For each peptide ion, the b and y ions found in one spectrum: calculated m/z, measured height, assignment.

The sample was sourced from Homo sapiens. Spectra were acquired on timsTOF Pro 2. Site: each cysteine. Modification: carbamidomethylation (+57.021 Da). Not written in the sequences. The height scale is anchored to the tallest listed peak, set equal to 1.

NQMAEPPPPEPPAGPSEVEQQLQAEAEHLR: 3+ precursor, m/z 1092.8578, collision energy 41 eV
    243.109 ... 0.36 (b2+)
    374.149 ... 0.24 (b3+)
    425.262 ... 0.20 (y3+)
    445.186 ... 0.29 (b4+)
    554.305 ... 0.25 (y4+)
    574.229 ... 1.00 (b5+)
    671.282 ... 0.23 (b6+)
    768.334 ... 0.16 (b7+)
    825.421 ... 0.12 (y7+)
    1091.483 ... 0.19 (b10+)
    1093.545 ... 0.20 (y20++)
    1206.593 ... 0.20 (y22++)
    1255.120 ... 0.13 (y23++)
    1303.646 ... 0.30 (y24++)
    1352.172 ... 0.40 (y25++)
    1416.694 ... 0.20 (y26++)
    1452.212 ... 0.14 (y27++)

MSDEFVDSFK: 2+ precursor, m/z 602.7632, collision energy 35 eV
    334.107 ... 0.73 (b3+)
    381.213 ... 0.66 (y3+)
    496.240 ... 1.00 (y4+)
    595.309 ... 0.62 (y5+)
    742.377 ... 0.58 (y6+)
    871.420 ... 0.54 (y7+)
    986.447 ... 0.40 (y8+)
    1073.479 ... 0.64 (y9+)

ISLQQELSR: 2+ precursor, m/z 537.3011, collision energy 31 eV
    262.151 ... 0.48 (y2+)
    375.235 ... 0.65 (y3+)
    504.278 ... 0.40 (y4+)
    570.325 ... 0.18 (b5+)
    632.336 ... 1.00 (y5+)
    760.395 ... 0.51 (y6+)
    873.479 ... 0.20 (y7+)
    960.511 ... 0.30 (y8+)

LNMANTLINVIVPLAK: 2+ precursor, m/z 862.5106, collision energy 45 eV
    359.175 ... 0.43 (b3+)
    428.287 ... 1.00 (y4+)
    430.212 ... 0.17 (b4+)
    527.355 ... 0.20 (y5+)
    544.255 ... 0.33 (b5+)
    640.439 ... 0.29 (y6+)
    645.302 ... 0.45 (b6+)
    758.387 ... 0.33 (b7+)
    853.551 ... 0.55 (y8+)
    966.635 ... 0.31 (y9+)
    1079.719 ... 0.32 (y10+)
    1084.582 ... 0.19 (b10+)
    1180.766 ... 0.14 (y11+)
    1294.809 ... 0.34 (y12+)
    1365.846 ... 0.29 (y13+)

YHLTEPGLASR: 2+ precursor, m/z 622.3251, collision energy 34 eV
    301.130 ... 1.00 (b2+)
    414.214 ... 0.44 (b3+)
    515.261 ... 0.18 (b4+)
    600.346 ... 0.51 (y6+)
    644.304 ... 0.16 (b5+)
    729.389 ... 0.62 (y7+)
    741.357 ... 0.17 (b6+)
    830.437 ... 0.75 (y8+)
    943.521 ... 0.46 (y9+)

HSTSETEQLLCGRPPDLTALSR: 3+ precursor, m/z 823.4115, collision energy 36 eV
    225.098 ... 0.55 (b2+)
    413.178 ... 0.61 (b4+)
    643.268 ... 0.42 (b6+)
    660.404 ... 0.46 (y6+)
    728.390 ... 0.76 (y13++)
    964.007 ... 0.69 (y17++)
    969.536 ... 0.44 (y9+)
    1072.044 ... 0.67 (y19++)
    1122.568 ... 1.00 (y20++)
    1166.084 ... 0.33 (y21++)